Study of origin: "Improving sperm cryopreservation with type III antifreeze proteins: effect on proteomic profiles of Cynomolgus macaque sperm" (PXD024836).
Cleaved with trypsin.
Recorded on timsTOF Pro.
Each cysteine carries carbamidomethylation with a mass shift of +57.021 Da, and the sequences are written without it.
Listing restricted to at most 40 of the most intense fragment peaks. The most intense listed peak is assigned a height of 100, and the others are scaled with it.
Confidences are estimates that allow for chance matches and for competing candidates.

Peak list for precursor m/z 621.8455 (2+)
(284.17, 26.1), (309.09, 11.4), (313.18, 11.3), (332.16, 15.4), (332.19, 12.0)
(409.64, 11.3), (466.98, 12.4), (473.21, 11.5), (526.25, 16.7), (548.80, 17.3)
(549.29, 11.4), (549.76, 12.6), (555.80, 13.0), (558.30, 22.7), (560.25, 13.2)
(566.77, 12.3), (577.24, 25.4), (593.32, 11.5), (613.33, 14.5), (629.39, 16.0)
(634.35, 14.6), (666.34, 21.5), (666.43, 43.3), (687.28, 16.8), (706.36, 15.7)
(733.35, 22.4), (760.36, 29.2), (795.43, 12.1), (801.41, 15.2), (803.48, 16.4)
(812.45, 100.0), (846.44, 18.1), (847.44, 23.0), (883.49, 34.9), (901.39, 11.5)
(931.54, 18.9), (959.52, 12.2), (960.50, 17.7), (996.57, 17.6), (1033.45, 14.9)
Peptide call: PDVQHGVLIHK (prob. 99%)
Mods: none
Elemental formula: C56H91N17O15
Monoisotopic mass: 1241.6881 Da
Precursor error: -9.3 ppm
Cleavage: one end was not made by the enzyme
Order not shown by the fragments: P1-V3, G6-V7
Fragment matches: 284.17 y2, 548.80 b10^2+, 560.25 b5-NH3, 613.33 parent-NH3^2+, 666.43 y6, 733.35 b7, 803.48 y7, 846.44 b8, 931.54 y8, 959.52 b9